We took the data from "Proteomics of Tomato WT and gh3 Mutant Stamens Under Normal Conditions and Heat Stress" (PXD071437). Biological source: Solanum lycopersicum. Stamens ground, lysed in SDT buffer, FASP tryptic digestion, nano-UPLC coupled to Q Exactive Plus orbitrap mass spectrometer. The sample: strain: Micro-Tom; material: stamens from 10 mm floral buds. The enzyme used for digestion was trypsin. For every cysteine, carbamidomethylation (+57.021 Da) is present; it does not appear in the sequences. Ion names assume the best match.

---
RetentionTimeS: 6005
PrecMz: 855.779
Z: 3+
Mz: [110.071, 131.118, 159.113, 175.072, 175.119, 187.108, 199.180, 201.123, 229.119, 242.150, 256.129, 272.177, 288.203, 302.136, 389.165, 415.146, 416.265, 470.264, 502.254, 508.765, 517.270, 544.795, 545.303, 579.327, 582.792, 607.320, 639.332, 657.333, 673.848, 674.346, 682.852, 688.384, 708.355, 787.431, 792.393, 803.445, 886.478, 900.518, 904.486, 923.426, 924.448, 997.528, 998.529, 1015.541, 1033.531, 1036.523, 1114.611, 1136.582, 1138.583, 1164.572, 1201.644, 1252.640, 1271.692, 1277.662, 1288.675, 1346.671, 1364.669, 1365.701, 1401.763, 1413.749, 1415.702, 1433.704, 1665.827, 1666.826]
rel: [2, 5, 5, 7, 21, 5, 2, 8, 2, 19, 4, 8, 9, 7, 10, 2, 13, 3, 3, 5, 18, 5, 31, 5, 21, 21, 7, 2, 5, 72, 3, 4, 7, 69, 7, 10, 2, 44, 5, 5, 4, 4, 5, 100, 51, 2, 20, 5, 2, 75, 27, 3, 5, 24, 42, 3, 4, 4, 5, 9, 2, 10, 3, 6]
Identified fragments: [(1015.541, "y8"), (1164.572, "b10"), (674.346, "y5"), (787.431, "y6"), (1033.531, "b9"), (900.518, "y7"), (1288.675, "y11"), (545.303, "y4"), (1201.644, "y10"), (1277.662, "b11"), (175.119, "y1"), (582.792, "b10^2+"), (607.320, "b5"), (1114.611, "y9"), (242.150, "b2"), (517.270, "b9^2+"), (416.265, "y3"), (389.165, "int SSVD"), (803.445, "b7"), (1433.704, "b13-18"), (288.203, "y2"), (201.123, "int VT"), (302.136, "int SVD"), (175.072, "int SS"), (639.332, "b11^2+"), (1136.582, "a10"), (673.848, "b12-18^2+"), (159.113, "int SV-28"), (998.529, "y8-18 13C"), (579.327, "a5"), (187.108, "int SV"), (904.486, "b8"), (1401.763, "y12"), (997.528, "y8-18"), (682.852, "b12^2+"), (1346.671, "b12-18"), (1665.827, "b15"), (470.264, "b4"), (110.071, "imm. H"), (886.478, "b8-18"), (229.119, "int VE")]
Likeliest peptide: IQVEHPVTEMISSVDLIEEQIR
Estimated confidence: very strong
Bond coverage: 18 of 21 | Protein match: biotin carboxylase (A0A3Q7ES85) | Location: 1016-1037 | Organism: Solanum lycopersicum | Measured neutral mass: 2564.315 Da | Residues the ladder does not order: I1-Q2, V3-E4, P6-V7